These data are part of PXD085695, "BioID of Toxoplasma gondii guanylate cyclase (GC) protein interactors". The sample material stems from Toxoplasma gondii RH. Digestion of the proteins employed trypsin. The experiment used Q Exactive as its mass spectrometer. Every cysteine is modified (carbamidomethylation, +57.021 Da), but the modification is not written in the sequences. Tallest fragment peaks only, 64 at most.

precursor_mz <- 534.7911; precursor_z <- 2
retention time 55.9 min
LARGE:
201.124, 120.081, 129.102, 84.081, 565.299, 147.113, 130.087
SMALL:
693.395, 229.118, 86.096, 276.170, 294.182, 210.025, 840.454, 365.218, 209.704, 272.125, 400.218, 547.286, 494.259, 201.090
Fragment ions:
  147.113 y1 +K
  294.182 y2 +F
  365.218 y3 +A
  494.259 y4 +E
  565.299 y5 +A
  693.395 y6 +K
  229.118 b2 +DL
  129.102 y1-H2O
  130.087 y1-NH3
  276.170 y2-H2O
  547.286 y5-H2O
  201.124 a2
  272.125 int. AEA
  400.218 int. KAEA
  84.081 immonium K-NH3
  86.096 immonium L/I
  120.081 immonium F
Top candidate: DLFKAEAFK [0.99]
PTMs: none
Theoretical neutral mass: 1067.5651 Da
Explained intensity: 93%
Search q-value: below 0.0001
Neutral mass: 1067.568 Da